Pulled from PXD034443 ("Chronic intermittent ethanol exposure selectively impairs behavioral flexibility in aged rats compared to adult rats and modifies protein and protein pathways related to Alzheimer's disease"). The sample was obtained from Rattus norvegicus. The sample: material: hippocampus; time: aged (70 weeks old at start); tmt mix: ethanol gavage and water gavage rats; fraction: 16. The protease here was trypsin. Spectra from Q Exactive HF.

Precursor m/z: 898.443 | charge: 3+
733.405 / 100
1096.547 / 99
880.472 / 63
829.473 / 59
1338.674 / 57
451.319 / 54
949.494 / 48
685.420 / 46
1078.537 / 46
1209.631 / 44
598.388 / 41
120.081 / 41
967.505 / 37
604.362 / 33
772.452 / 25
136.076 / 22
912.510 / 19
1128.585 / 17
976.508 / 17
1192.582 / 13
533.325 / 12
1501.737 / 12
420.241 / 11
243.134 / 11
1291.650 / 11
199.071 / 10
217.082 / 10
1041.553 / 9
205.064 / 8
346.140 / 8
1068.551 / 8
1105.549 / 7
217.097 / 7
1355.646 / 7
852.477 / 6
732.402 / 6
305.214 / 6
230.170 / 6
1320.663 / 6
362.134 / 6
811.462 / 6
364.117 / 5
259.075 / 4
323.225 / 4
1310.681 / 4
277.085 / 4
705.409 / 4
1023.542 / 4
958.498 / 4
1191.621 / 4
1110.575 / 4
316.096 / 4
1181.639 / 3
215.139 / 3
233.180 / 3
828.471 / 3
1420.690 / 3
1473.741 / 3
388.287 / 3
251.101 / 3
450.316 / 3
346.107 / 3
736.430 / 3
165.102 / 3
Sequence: [TMTpro]-DLAEFSELEYSEM[Oxidation]GSSFK[TMTpro] (0.99)
PTMs: a TMTpro tag on the N-terminus, oxidation on M13 and a TMTpro tag on K18
Chemical formula: C107[13C]14H183N21[15N]4O41S
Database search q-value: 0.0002
Protein: Reticulon-4 (Rtn4, Q9JK11)
Location: 276-293
Taxon: Rattus norvegicus
Precursor neutral mass: 2692.307 Da
Peak assignments: 120.081 immonium F, 136.076 immonium Y, 199.071 int(SE-H2O), 205.064 int(M[Oxidation]G), 215.139 int(EL-CO), 217.082 int(SE), 243.134 int(EL), 251.101 int(YS), 259.075 int(EM[Oxidation]-H2O), 277.085 int(EM[Oxidation]), 305.214 cleaved tag, 346.107 int(SEM[Oxidation]-H2O), 364.117 int(SEM[Oxidation]), 420.241 b1, 451.319 y1, 533.325 b2, 598.388 y2, 604.362 b3, 685.420 y3, 705.409 a4, 733.405 b4, 772.452 y4, 811.462 y5-H2O, 829.473 y5, 852.477 a5, 880.472 b5, 912.510 y6-CH4SO, 949.494 b6-H2O, 958.498 y6-H2O, 967.505 b6, 976.508 y6, 1041.553 y7-CH4SO, 1068.551 a7, 1078.537 b7-H2O, 1096.547 b7, 1105.549 y7, 1128.585 y8-CH4SO, 1181.639 a8, 1191.621 b8-H2O, 1192.582 y8, 1209.631 b8, 1291.650 y9-CH4SO, 1310.681 a9, 1320.663 b9-H2O, 1338.674 b9, 1355.646 y9, 1420.690 y10-CH4SO, 1473.741 a10, 1501.737 b10